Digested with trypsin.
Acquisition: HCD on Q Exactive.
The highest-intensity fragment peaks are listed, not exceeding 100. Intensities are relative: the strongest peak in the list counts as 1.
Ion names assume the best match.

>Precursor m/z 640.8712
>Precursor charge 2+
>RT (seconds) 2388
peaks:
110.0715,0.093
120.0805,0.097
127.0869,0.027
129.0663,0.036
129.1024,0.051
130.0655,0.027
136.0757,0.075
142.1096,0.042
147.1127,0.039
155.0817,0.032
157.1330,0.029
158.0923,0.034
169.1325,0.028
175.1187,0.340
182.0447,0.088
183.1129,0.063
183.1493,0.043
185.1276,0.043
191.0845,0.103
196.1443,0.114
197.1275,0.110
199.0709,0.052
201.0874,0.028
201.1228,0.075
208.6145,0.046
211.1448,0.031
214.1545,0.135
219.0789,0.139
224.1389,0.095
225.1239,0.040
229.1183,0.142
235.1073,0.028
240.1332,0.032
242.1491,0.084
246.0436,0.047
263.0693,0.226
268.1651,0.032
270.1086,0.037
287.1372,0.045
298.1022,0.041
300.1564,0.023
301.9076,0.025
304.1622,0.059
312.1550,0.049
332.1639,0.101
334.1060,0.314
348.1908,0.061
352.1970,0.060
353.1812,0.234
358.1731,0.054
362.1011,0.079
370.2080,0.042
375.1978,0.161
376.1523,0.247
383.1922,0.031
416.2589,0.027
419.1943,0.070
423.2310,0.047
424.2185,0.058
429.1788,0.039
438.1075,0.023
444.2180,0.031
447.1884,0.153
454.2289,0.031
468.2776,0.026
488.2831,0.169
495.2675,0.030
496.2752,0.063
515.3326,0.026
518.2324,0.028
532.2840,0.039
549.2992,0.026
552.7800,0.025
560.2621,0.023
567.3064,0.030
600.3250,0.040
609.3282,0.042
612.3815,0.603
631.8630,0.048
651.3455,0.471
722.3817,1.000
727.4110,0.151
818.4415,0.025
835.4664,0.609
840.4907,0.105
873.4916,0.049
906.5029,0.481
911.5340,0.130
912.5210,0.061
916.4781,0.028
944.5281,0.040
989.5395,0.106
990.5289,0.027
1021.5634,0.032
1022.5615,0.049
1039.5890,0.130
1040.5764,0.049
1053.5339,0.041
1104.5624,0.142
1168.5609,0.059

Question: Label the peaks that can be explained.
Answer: 175.1187 is y1 +R, 416.2589 is y4 +AAV, 515.3326 is y5 +V, 612.3815 is y6 +P, 727.4110 is y7 +D, 840.4907 is y8 +I, 911.5340 is y9 +A, 1039.5890 is y10 +Q, 242.1491 is b2 +QL, 370.2080 is b3 +Q, 158.0923 is y1-NH3, 1021.5634 is y10-H2O, 1022.5615 is y10-NH3, 224.1389 is b2-H2O, 225.1239 is b2-NH3, 352.1970 is b3-H2O, 353.1812 is b3-NH3, 423.2310 is b4-H2O, 424.2185 is b4-NH3, 651.3455 is b6-H2O, 989.5395 is b10-H2O, 990.5289 is b10-NH3, 214.1545 is a2, 631.8630 is parent-H2O^2, 268.1651 is PVA internal, 300.1564 is AID internal, 312.1550 is DPV internal, 383.1922 is DPVA internal

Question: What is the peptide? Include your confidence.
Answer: QLQAIDPVAAVR, 99%

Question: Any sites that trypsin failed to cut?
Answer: Zero missed sites.

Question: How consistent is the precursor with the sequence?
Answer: Since the calculated m/z is 640.8697, the error works out to +2.4 ppm.

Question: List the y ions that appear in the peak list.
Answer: y1, y4, y5, y6, y7, y8, y9 and y10.

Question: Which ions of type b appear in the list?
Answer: b2 and b3.